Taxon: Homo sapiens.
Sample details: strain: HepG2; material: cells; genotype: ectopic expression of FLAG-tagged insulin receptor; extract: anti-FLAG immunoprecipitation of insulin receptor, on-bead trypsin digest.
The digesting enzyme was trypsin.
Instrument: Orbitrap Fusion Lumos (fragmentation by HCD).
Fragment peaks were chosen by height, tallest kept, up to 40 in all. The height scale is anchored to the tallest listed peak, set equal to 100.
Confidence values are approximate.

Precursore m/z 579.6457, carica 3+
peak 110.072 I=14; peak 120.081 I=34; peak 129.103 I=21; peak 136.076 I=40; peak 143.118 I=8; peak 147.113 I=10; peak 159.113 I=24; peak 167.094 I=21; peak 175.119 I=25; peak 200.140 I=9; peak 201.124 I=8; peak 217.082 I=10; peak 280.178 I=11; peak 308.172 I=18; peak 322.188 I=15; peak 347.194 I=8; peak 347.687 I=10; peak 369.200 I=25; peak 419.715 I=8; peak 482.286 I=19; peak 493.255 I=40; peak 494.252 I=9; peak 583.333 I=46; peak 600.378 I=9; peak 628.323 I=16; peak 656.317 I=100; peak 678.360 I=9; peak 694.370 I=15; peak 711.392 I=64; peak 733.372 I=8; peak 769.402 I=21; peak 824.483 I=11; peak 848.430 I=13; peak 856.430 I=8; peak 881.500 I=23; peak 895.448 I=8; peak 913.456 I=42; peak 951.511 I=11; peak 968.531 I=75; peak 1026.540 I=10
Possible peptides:
1. H[+57.0215]IANYISGIQTIGHR, possible, 45%
2. [+57.0215]-HIANYISGIQTIGHR, unlikely, 25%
Same sequence; the site is what is uncertain.
Explained peaks (top candidate): 175.119 y1, 369.200 y3, 482.286 y4, 583.333 y5, 711.392 y6, 824.483 y7, 881.500 y8, 968.531 y9, 308.172 b2, 493.255 b4, 656.317 b5, 769.402 b6, 856.430 b7, 913.456 b8, 1026.540 b9, 628.323 b11(2+), 694.370 y6-NH3, 347.194 y6-H2O(2+), 347.687 y6-NH3(2+), 951.511 y9-NH3, 419.715 b7-H2O(2+), 895.448 b8-H2O, 167.094 a1, 280.178 a2, 201.124 int IS, 110.072 imm(H), 136.076 imm(Y)